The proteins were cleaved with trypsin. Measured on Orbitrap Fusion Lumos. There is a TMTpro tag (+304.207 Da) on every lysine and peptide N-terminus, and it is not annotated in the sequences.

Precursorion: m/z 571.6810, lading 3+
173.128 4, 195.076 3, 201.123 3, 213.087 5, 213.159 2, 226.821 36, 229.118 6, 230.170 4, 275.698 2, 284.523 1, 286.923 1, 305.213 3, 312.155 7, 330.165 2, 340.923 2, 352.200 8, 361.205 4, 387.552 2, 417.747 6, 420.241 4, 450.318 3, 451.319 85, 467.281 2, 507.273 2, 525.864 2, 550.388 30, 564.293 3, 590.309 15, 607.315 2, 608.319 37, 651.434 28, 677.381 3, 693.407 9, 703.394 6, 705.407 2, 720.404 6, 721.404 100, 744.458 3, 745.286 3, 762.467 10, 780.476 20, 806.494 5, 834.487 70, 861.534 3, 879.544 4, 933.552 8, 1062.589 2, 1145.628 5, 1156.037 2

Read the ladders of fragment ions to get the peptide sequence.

Precursor (3+) at m/z 571.6810: neutral mass 1712.021 Da.

Reading from the C-terminal end, the y series starts at water plus a proton (19.018):
y1 451.319: +432.301 = K(+304.21)
y2 550.388: +99.069 = V
y3 651.434: +101.046 = T
y4 780.476: +129.042 = E
y5 879.544: +99.068 = V
Gap from the last y ion to MH+: 833.48 = a stretch that the mass alone does not identify

Here is the b series, read from the N-terminus and starting from a proton (1.007):
b1 420.241: +419.234 = D with the terminal +304.21
b2 507.273: +87.032 = S
b3 608.319: +101.046 = T
b4 721.404: +113.085 = L/I
b5 834.487: +113.083 = L/I
b6 933.552: +99.065 = V
b7 1062.589: +129.037 = E
The gap from the last b ion to the whole peptide (MH+, less water) is 632.43, which corresponds to a stretch that the mass alone does not identify

It matches DSTLLVETVK, which is 1712.022 Da by calculation. These steps cannot tell L from I.

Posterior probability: 99%
Fragment matches: 173.128: internal TV-CO | 201.123: internal TV | 213.159: internal LV | 229.118: internal VE | 275.698: y2^2 | 305.213: tag ion | 312.155: internal VET-H2O | 330.165: internal VET | 420.241: b1 | 451.319: y1 | 507.273: b2 | 550.388: y2 | 590.309: b3-H2O | 608.319: b3 | 651.434: y3 | 693.407: a4 | 703.394: b4-H2O | 721.404: b4 | 762.467: y4-H2O | 780.476: y4 | 806.494: a5 | 834.487: b5 | 861.534: y5-H2O | 879.544: y5 | 933.552: b6 | 1062.589: b7 | 1145.628: b8-H2O